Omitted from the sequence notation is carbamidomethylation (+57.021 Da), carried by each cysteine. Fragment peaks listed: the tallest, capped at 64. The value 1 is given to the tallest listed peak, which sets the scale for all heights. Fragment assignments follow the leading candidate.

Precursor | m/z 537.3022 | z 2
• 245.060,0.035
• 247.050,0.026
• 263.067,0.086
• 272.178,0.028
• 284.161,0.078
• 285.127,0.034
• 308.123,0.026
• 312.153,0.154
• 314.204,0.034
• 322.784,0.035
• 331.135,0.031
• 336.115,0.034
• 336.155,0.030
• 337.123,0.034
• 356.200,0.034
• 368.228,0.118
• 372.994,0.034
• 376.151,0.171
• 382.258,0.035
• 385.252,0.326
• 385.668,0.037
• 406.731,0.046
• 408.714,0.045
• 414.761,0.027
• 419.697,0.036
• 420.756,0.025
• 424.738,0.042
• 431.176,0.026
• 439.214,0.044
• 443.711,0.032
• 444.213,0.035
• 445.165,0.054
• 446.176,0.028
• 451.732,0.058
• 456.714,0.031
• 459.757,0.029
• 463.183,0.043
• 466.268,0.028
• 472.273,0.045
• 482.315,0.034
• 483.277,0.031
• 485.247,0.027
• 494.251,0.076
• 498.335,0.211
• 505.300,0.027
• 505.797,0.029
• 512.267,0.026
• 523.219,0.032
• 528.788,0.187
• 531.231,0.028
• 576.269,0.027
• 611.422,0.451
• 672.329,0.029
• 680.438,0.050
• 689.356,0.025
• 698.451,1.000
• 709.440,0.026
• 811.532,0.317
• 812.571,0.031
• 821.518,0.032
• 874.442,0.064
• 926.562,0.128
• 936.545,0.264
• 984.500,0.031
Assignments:
y3 +PLR 385.252
y4 +L 498.335
y5 +L 611.422
y6 +S 698.451
y7 +L 811.532
y8 +D 926.562
b2 +M(+15.99)D 263.067
b3 +L 376.151
b4 +S 463.183
b5 +L 576.269
b6 +L 689.356
y3-NH3 368.228
y6-H2O 680.438
b2-H2O 245.060
b3-CH4SO 312.153
b4-H2O 445.165
b5-CH4SO 512.267
prec-CH4SO++ 505.300
prec-NH3++ 528.788
int(LSL) 314.204
prec-CH4SO++ isotope 505.797
First choice: M(+15.99)DLSLLPLR 0.99
PTMs: oxidation on M1
Calculated monoisotopic mass: 1072.5951 Da
Precursor error: -4.9 ppm
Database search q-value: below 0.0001
Source protein: Receptor for retinol uptake STRA6 (STRA6, Q0V8E7)
Protein's organism: Bos taurus
Precursor neutral mass: 1072.590 Da

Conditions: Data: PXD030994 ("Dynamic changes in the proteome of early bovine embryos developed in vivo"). The material is from Bos taurus. Protein cleavage by trypsin. These spectra were measured on timsTOF Pro.